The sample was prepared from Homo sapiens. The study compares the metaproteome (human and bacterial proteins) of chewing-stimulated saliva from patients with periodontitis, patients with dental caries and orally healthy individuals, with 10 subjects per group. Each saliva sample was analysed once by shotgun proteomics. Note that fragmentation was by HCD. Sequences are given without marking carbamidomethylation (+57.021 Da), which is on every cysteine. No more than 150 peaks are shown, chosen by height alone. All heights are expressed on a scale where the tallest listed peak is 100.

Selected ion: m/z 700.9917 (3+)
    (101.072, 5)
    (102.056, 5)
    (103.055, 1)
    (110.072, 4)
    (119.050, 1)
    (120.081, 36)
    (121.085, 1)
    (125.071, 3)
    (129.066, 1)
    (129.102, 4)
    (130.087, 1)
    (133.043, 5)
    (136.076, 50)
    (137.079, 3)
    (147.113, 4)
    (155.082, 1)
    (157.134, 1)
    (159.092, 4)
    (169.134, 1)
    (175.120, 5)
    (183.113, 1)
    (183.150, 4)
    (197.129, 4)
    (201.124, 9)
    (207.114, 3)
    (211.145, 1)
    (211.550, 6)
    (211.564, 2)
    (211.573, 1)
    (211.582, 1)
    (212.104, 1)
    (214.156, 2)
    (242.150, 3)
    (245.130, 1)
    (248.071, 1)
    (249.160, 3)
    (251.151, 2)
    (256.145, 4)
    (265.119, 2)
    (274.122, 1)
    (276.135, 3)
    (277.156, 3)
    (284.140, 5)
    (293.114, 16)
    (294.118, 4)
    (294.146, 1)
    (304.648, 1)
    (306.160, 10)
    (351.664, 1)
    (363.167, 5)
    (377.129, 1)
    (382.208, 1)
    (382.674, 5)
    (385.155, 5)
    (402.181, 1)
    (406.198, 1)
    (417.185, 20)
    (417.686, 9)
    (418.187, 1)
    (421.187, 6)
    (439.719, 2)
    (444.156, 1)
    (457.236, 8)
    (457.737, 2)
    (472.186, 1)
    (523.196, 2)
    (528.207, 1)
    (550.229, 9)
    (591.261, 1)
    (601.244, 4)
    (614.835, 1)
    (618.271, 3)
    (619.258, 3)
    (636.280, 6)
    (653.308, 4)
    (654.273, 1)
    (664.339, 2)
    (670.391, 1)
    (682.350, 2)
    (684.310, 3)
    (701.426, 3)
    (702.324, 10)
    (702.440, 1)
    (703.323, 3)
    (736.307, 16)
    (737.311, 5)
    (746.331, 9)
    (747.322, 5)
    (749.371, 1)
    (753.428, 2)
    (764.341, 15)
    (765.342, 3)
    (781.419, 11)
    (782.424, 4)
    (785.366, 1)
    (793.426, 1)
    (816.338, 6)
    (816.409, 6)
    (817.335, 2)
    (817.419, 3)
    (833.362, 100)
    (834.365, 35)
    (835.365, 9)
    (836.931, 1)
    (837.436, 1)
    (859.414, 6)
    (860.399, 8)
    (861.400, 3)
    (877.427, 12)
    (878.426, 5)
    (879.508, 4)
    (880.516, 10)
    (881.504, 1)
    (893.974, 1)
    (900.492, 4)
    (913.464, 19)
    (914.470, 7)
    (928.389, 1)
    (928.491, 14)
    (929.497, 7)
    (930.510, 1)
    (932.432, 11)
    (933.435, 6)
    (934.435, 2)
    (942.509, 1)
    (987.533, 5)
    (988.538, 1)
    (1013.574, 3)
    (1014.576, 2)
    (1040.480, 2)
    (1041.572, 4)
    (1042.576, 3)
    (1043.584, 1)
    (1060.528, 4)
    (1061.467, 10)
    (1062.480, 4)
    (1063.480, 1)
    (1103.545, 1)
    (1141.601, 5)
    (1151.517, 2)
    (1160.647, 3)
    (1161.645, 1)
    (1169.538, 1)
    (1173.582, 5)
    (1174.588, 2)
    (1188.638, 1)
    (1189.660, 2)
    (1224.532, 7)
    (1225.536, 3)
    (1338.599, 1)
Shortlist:
1. QLCSFQIYEVPWEDRM: firm
Modifications: only the fixed ones
Chemical formula: C94H137N23O28S2
Theoretical neutral mass: 2099.9445 Da
Error: +4.2 ppm
Matched intensity: 67%
Cleavages seen: 12 of 15
Source protein: Cystatin-SA (CST2, P09228)
Residues the ladder does not order: Q1-L2, S4-F5, R15-M16
Labelled peaks:
| m/z | ion |
|---|---|
| 306.16 | y2 |
| 421.19 | y3 |
| 550.23 | y4 |
| 736.31 | y5 |
| 833.36 | y6 |
| 417.19 | y6++ |
| 932.43 | y7 |
| 1061.47 | y8 |
| 1224.53 | y9 |
| 242.15 | b2 |
| 402.18 | b3 |
| 636.28 | b5 |
| 764.34 | b6 |
| 877.43 | b7 |
| 1040.48 | b8 |
| 1169.54 | b9 |
| 816.34 | y6-NH3 |
| 385.16 | b3-NH3 |
| 472.19 | b4-NH3 |
| 618.27 | b5-H2O |
| 619.26 | b5-NH3 |
| 746.33 | b6-H2O |
| 747.32 | b6-NH3 |
| 859.41 | b7-H2O |
| 860.40 | b7-NH3 |
| 1151.52 | b9-H2O |
| 101.07 | a1 |
| 214.16 | a2 |
| 169.13 | int. VP-CO |
| 197.13 | int. VP |
| 248.07 | int. CS |
| 249.16 | int. IY-CO |
| 256.15 | int. PW-CO |
| 265.12 | int. YE-CO |
| 274.12 | int. LC |
| 276.14 | int. FQ |
| 277.16 | int. IY |
| 284.14 | int. PW |
| 293.11 | int. YE |
| 363.17 | int. SFQ |
| 406.20 | int. IYE |
| 523.20 | int. CSFQ |
| 528.21 | int. PWED |
| 684.31 | int. PWEDR |
| 102.06 | imm(E) |
| 120.08 | imm(F) |
| 133.04 | imm(C(cam)) |
| 136.08 | imm(Y) |
| 159.09 | imm(W) |
| 121.09 | imm(F) 13C |
| 137.08 | imm(Y) 13C |
| 294.12 | int. YE 13C |
| 417.69 | y6++ 13C |
| 418.19 | y6++ 13C2 |
| 737.31 | y5 13C |
| 765.34 | b6 13C |
| 817.34 | y6-NH3 13C |
| 834.37 | y6 13C |
| 835.37 | y6 13C2 |
| 861.40 | b7-NH3 13C |
| 878.43 | b7 13C |
| 933.44 | y7 13C |
| 934.44 | y7 13C2 |
| 1062.48 | y8 13C |
| 1063.48 | y8 13C2 |
| 1225.54 | y9 13C |